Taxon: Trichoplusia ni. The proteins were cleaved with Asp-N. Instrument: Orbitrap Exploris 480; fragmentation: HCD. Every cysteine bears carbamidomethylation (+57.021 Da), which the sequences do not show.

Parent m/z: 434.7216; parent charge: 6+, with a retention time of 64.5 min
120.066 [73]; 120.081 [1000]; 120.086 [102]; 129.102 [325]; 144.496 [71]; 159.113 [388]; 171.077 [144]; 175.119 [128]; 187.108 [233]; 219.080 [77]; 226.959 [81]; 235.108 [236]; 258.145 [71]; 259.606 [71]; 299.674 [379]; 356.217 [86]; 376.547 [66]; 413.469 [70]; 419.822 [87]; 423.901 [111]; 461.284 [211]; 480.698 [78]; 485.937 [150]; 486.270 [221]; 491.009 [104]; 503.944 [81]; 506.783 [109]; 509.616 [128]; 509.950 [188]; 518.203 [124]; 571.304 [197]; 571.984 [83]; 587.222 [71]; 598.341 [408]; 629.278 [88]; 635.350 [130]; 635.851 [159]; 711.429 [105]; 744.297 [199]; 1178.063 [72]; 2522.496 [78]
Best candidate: DMRDPEFSVASVKESDVIHASKR
Match confidence: 99%
Mass error: +1.9 ppm | Intensity explained: 76% | Backbone bonds with an ion: 11 of 22 | Species: Trichoplusia ni | Neutral mass: 2602.286 Da | Residues the ladder does not order: D1-D4, P5-E6, F7-V9, S11-V12, S15-V17, A20-K22
Annotated peaks: 175.119 y1, 461.284 y4, 598.341 y5, 299.674 y5++, 711.429 y6, 356.217 y6++, 506.783 y9++, 571.304 y10++, 635.350 y11++, 423.901 y11+++, 485.937 y13+++, 509.616 y14+++, 518.203 b4, 259.606 b4++, 744.297 b6, 480.698 b8-H2O++, 219.080 a2, 159.113 internal-SV-CO, 187.108 internal-SV, 235.108 internal-FS, 258.145 internal-KE, 120.081 immonium F, 486.270 y13+++ isotope, 509.950 y14+++ isotope, 635.851 y11++ isotope